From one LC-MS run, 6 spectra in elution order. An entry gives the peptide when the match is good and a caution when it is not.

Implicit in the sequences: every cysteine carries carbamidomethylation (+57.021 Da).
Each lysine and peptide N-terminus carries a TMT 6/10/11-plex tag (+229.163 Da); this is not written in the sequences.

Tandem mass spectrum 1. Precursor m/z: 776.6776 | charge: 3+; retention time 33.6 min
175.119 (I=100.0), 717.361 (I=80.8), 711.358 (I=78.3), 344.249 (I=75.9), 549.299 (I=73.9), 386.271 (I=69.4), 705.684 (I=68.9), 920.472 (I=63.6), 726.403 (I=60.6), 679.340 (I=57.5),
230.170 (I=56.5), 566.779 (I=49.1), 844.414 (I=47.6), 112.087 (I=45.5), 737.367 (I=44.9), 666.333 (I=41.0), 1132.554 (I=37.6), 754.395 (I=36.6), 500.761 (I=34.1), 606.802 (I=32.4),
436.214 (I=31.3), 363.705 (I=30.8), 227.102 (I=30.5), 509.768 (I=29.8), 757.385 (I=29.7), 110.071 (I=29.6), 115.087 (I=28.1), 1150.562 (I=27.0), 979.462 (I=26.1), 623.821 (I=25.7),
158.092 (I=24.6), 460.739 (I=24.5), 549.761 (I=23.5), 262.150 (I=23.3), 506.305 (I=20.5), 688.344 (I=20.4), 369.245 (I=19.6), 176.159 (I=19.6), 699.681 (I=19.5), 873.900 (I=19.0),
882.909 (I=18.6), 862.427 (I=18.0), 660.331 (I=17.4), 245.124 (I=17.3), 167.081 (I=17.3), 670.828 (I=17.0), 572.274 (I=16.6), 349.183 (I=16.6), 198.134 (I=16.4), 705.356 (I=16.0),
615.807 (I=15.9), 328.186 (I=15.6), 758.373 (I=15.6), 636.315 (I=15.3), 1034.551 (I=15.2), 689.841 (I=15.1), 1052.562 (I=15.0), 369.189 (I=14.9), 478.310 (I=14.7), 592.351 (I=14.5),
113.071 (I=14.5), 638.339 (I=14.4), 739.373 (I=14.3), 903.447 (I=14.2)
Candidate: RHCAPS(+79.97)PDRS(+79.97)PELSSSR [0.60]; alternatively RHCAPS(+79.97)PDRSPELS(+79.97)SSR [0.30]; alternatively RHCAPS(+79.97)PDRSPELSS(+79.97)SR [0.05]
Explained peaks for the first candidate: 110.071 = imm(H), 112.087 = imm(R-NH3), 158.092 = y1-NH3, 175.119 = y1, 227.102 = int. PE, 230.170 = cleaved tag, 245.124 = y2-NH3, 262.150 = y2, 349.183 = y3, 369.189 = b4-NH3^2+, 386.271 = b1, 436.214 = y4, 460.739 = b6-H3PO4^2+, 500.761 = y9-H3PO4^2+, 506.305 = b2-NH3, 549.299 = y5, 566.779 = b8-H3PO4^2+, 606.802 = y11-H3PO4^2+, 660.331 = y6-H2O, 666.333 = b3-NH3, 726.403 = a4, 737.367 = b4-NH3, 754.395 = b4, 757.385 = y7-H2O, 758.373 = y7-NH3, 844.414 = y8-H3PO4, 920.472 = b6-H3PO4, 1132.554 = b8-H3PO4

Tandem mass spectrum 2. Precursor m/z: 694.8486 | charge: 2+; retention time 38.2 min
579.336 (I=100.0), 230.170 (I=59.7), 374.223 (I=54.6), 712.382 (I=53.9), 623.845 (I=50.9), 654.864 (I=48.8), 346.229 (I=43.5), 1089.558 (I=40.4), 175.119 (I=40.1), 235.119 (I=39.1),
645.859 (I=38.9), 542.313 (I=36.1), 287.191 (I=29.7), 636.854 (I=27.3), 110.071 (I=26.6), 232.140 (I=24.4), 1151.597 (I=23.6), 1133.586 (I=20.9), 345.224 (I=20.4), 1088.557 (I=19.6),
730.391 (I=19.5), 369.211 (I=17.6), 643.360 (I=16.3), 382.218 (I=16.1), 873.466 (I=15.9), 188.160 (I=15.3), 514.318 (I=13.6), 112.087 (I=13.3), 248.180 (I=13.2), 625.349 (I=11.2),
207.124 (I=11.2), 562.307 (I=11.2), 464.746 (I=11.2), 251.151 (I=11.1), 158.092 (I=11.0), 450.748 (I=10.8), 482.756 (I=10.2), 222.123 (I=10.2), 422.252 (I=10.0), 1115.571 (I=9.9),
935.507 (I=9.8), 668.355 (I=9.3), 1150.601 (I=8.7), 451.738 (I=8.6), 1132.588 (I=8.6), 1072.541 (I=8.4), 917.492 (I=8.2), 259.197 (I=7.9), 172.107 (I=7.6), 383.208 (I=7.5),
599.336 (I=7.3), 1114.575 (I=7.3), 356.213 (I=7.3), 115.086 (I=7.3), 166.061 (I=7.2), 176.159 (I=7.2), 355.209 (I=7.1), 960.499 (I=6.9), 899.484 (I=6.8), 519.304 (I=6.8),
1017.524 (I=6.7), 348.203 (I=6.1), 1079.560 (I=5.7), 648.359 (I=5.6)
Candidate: GSPATS(+79.97)PHLGR [0.99]
Calculated monoisotopic mass: 1387.6812 Da
Cleavages seen: 8 of 10
Stretches of unproven order: P3-A4, P7-H8
Explained peaks: 110.071 = imm(H), 112.087 = imm(R-NH3), 158.092 = y1-NH3, 175.119 = y1, 207.124 = int. PH-CO, 230.170 = cleaved tag, 232.140 = y2, 235.119 = int. PH, 251.151 = int. HL, 259.197 = a1, 287.191 = b1, 345.224 = y3, 346.229 = a2, 348.203 = int. PHL, 356.213 = b2-H2O, 374.223 = b2, 514.318 = a4, 542.313 = b4, 562.307 = y5-NH3, 579.336 = y5, 625.349 = b5-H2O, 643.360 = b5, 645.859 = p-H3PO4^2+, 648.359 = y6-H3PO4, 712.382 = b6-H3PO4, 917.492 = y9-H3PO4

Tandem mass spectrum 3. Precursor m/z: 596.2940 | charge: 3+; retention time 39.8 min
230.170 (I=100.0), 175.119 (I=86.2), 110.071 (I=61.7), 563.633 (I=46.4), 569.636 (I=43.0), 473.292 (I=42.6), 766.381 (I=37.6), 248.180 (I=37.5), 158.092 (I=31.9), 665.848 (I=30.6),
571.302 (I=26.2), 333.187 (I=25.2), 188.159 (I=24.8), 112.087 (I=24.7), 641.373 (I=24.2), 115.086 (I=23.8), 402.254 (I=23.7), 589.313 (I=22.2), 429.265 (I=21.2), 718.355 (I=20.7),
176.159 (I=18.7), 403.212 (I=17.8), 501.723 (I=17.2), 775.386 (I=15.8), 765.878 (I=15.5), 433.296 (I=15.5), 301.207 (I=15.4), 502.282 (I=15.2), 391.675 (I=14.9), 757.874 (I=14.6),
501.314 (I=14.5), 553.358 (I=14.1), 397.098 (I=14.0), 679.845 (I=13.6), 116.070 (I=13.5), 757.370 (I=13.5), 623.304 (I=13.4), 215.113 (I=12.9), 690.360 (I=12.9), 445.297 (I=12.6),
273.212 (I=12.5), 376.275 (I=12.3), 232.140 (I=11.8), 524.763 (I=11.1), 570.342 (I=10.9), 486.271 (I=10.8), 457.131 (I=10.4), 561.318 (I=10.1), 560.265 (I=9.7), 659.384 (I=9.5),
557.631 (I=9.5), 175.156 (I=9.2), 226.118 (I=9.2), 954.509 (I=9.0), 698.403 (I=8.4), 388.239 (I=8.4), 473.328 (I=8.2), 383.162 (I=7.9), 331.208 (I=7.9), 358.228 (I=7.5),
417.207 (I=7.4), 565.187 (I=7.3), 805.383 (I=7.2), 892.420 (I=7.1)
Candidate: GTGGSESSRAS(+79.97)GLVGR [0.98]
Calculated monoisotopic mass: 1785.8573 Da
Cleavages seen: 11 of 15
Stretches of unproven order: G1-T2, A10-S11, G12-L13
Explained peaks: 112.087 = imm(R-NH3), 158.092 = y1-NH3, 175.119 = y1, 215.113 = y2-NH3, 230.170 = cleaved tag, 232.140 = y2, 331.208 = y3, 388.239 = b2, 486.271 = y10-H3PO4^2+, 501.314 = y5, 502.282 = b4, 524.763 = b9^2+, 561.318 = a5, 563.633 = p-H3PO4^3+, 571.302 = b5-H2O, 589.313 = b5, 623.304 = b12-H3PO4^2+, 641.373 = y7-H3PO4, 679.845 = b13-H3PO4^2+, 690.360 = a6, 718.355 = b6, 805.383 = b7, 892.420 = b8

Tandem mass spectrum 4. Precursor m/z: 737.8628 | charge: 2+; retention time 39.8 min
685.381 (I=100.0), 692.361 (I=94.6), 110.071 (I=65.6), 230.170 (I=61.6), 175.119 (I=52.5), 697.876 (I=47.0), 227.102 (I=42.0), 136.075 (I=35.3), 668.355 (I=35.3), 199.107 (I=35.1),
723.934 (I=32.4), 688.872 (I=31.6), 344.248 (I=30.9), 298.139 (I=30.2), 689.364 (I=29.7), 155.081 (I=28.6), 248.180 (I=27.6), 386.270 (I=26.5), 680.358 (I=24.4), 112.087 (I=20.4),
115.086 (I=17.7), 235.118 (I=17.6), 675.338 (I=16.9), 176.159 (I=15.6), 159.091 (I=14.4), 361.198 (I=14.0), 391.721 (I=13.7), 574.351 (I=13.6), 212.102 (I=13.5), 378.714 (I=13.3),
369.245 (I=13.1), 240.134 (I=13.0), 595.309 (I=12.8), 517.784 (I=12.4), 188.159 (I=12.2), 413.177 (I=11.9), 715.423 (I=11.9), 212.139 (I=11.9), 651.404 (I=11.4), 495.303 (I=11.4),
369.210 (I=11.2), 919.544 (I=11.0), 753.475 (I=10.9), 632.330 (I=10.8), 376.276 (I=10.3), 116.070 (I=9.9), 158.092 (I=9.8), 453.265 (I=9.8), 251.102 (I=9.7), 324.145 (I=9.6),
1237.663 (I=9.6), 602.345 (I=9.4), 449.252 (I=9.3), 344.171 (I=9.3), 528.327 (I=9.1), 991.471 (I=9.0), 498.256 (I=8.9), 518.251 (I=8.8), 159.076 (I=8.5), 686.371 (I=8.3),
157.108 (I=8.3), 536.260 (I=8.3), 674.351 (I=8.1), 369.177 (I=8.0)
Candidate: RSET(+79.97)PPHWR [0.99]
Calculated monoisotopic mass: 1473.7081 Da
Cleavages seen: 7 of 8
Stretches of unproven order: S2-E3
Explained peaks: 110.071 = imm(H), 112.087 = imm(R-NH3), 157.108 = y1-H2O, 158.092 = y1-NH3, 159.091 = imm(W), 175.119 = y1, 230.170 = cleaved tag, 344.171 = y2-NH3, 361.198 = y2, 386.270 = b1, 391.721 = b5-H3PO4^2+, 498.256 = y3, 518.251 = int. PPHW, 574.351 = a3, 595.309 = y4, 602.345 = b3, 675.338 = y5-NH3, 685.381 = b4-H3PO4, 688.872 = p-H3PO4^2+, 692.361 = y5, 991.471 = y8-H3PO4

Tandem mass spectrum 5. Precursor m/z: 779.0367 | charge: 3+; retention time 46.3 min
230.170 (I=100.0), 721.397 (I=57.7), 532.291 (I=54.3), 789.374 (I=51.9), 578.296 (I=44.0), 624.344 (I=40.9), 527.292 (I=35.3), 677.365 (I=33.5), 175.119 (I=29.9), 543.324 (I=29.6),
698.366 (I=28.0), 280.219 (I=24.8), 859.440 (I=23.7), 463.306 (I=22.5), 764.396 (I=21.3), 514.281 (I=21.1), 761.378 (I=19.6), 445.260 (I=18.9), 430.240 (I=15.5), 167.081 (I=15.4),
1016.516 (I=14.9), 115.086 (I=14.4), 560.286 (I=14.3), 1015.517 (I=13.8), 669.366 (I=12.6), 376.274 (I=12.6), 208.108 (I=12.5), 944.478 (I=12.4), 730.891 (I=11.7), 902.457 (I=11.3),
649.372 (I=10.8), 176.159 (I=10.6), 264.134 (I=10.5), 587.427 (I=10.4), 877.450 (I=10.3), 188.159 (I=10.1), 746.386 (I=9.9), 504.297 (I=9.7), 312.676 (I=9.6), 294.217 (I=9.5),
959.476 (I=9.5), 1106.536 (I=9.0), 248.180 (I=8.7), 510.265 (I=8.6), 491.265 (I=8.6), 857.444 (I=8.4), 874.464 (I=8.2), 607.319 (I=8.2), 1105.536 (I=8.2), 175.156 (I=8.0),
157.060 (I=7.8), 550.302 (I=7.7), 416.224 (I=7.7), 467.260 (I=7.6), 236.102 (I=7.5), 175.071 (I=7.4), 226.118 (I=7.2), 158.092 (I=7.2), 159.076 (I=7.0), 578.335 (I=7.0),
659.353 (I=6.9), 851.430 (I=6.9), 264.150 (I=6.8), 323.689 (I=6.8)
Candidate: SSSSVSSQGSVASSTGS(+79.97)PASIR [0.95]
Calculated monoisotopic mass: 2334.0903 Da
Cleavages seen: 7 of 21
Stretches of unproven order: S1-S3, Q8-S17, P18-I21
Explained peaks: 158.092 = y1-NH3, 175.119 = y1, 230.170 = cleaved tag, 491.265 = b3, 543.324 = y5, 550.302 = a4, 560.286 = b4-H2O, 578.296 = b4, 649.372 = a5, 659.353 = b5-H2O, 669.366 = y7-H3PO4, 677.365 = b5, 764.396 = b6, 851.430 = b7, 857.444 = y9-H3PO4, 944.478 = y10-H3PO4, 1015.517 = y11-H3PO4, 1016.516 = y11-H3PO4 13C, 1105.536 = b10-H2O, 1106.536 = b10-H2O 13C

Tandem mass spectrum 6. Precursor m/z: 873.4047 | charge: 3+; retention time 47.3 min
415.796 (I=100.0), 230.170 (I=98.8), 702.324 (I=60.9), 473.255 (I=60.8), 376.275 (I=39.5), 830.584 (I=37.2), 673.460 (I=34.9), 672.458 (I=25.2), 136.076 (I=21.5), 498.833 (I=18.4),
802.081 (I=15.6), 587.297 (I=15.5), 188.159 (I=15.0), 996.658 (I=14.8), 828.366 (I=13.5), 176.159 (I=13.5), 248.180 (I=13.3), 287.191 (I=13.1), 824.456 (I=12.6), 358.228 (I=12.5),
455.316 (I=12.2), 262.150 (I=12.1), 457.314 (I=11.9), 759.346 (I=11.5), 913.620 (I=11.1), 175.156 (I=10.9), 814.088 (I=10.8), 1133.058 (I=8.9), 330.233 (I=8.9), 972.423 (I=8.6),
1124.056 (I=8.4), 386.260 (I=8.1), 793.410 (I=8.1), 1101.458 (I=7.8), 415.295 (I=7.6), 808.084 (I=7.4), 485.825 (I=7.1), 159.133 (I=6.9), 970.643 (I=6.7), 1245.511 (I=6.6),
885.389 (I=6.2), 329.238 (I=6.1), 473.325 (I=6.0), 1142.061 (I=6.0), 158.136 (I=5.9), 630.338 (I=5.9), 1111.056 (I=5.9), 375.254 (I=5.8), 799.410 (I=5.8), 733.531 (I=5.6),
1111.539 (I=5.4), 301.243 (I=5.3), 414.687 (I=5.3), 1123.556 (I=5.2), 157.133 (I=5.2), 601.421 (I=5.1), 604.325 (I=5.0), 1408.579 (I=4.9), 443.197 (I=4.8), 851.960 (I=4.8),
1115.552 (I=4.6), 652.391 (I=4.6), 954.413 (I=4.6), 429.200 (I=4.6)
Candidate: GADNDGS(+79.97)GSESGYTT(+79.97)PKK [0.90]
Calculated monoisotopic mass: 2617.1919 Da
Cleavages seen: 9 of 17
Stretches of unproven order: S7-T15
Explained peaks: 136.076 = imm(Y), 230.170 = cleaved tag, 287.191 = b1, 330.233 = a2, 358.228 = b2, 376.275 = y1, 415.796 = y3^2+, 455.316 = int. PK, 457.314 = y4-H3PO4^2+, 473.255 = b3, 587.297 = b4, 702.324 = b5, 733.531 = y2, 759.346 = b6, 828.366 = b7-H3PO4, 830.584 = y3, 885.389 = b8-H3PO4, 913.620 = y4-H3PO4, 972.423 = b9-H3PO4, 1101.458 = b10-H3PO4, 1245.511 = b12-H3PO4, 1408.579 = b13-H3PO4

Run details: The sample material stems from Homo sapiens. Recorded for this sample: strain: KKU-213; material: biliary tract cancer cells; extract: IMAC phosphopeptide enrichment. Proteolytic enzyme: trypsin. The data come from Q Exactive.